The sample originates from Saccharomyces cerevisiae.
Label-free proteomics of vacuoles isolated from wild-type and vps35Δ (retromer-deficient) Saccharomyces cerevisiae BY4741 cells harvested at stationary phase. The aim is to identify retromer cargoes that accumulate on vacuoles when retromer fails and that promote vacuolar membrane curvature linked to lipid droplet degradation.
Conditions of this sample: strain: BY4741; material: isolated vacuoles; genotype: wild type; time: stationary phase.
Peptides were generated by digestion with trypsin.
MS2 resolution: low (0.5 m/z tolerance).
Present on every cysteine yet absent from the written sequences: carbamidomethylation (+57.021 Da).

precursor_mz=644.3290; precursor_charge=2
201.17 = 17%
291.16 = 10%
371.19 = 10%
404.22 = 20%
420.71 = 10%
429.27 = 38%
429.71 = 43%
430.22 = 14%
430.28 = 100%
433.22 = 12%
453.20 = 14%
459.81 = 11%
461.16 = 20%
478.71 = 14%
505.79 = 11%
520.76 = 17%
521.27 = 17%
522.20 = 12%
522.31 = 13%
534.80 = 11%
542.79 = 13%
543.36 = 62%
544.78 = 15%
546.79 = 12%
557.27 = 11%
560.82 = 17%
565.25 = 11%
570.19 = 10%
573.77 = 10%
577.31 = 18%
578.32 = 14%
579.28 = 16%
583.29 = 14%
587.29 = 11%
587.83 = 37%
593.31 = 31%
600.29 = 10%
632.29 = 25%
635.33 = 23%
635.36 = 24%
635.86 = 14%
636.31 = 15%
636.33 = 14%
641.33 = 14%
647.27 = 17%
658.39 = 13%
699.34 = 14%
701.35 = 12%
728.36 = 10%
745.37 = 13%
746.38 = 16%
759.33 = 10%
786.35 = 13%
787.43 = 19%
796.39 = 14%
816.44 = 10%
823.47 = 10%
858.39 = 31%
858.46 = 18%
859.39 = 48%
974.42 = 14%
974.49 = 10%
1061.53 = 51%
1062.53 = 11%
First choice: ILSDNSDIPSAR [confident]
Modified residues: none; Formula: C53H90N16O21; Precursor error: -2.5 ppm; Peptide ends: one end was not made by the enzyme; Residues the ladder does not order: N5-S6, P9-R12
Assignments:
b(4)	429.27
y(4)	430.28
y(5)	543.36
y(11)^2+	587.83
parent-H2O^2+	635.36
y(6)-NH3	641.33
y(6)	658.39
b(7)-NH3 or y(7)-NH3	728.36
y(7) or b(7)	745.37
b(8)	858.39
y(8)	859.39
y(9)	974.42
y(10)	1061.53
y(10) 13C	1062.53